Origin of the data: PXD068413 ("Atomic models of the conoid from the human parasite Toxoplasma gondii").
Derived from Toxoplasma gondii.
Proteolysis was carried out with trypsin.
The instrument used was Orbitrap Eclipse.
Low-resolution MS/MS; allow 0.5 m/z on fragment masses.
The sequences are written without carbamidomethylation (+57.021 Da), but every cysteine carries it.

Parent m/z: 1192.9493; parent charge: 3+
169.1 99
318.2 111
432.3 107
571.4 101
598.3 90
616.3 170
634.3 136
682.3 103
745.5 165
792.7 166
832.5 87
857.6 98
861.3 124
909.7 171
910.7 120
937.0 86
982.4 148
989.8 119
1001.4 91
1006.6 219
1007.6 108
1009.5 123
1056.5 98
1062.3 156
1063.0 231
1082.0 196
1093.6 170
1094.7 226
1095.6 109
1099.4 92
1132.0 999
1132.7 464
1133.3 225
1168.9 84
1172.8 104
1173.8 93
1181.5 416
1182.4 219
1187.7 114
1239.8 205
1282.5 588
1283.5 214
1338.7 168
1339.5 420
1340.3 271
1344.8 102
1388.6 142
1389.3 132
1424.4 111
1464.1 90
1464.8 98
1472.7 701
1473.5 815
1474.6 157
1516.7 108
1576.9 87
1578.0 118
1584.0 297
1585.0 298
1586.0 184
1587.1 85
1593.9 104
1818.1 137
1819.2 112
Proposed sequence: YTAGPGSPAVLSDVPFLSPHPAATAGGLLSPSEGLSR
ID confidence: 90%
Other candidates: n/a
Mods: none
Molecular formula: C160H250N42O51
Monoisotopic mass: 3575.8260 Da
Precursor error: +0.0 ppm
Backbone bonds with an ion: 16 of 36
Source protein: C3H1-type domain-containing protein (TGME49_308870, A0A125YG75)
Taxon: Toxoplasma gondii
Precursor neutral mass: 3575.826 Da
Peaks accounted for: 318.2 b3-H2O | 432.3 y4 | 616.3 b7-H2O | 634.3 b7 | 745.5 y7 | 792.7 y17 2+ | 832.5 y8 | 861.3 y18 2+ | 909.7 y19 2+ | 1009.5 y21 2+ | 1062.3 y33 3+ | 1082.0 b22 2+ | 1132.0 y23 2+ | 1132.7 y36-H2O 3+ | 1172.8 y12 or y24-NH3 2+ | 1181.5 y24 2+ | 1282.5 y26 2+ | 1338.7 y27 2+ | 1344.8 y14 | 1388.6 y28 2+ | 1472.7 y30 2+ | 1584.0 y17 | 1585.0 y17 isotope | 1818.1 y19 | 1819.2 y19 isotope